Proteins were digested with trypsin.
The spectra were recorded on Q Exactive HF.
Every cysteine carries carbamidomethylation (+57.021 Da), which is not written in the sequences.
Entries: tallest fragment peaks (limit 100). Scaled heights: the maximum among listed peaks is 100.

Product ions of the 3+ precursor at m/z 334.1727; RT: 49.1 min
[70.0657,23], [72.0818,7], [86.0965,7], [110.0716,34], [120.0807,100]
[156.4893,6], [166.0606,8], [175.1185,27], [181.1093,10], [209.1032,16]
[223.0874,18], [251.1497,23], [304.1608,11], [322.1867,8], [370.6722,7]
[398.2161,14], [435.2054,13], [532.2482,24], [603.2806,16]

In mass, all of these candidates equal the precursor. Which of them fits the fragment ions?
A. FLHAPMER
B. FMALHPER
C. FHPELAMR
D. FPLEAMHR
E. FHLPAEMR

Option A.

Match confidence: very strong
Labelled peaks:
175.1185	y1+
304.1608	y2+
435.2054	y3+
532.2482	y4+
603.2806	y5+
370.6722	y6++
398.2161	b3+
209.1032	y3-H2O++
251.1497	int(LH)
322.1867	int(LHA)
70.0657	Imm-P
86.0965	Imm-L/I
110.0716	Imm-H
120.0807	Imm-F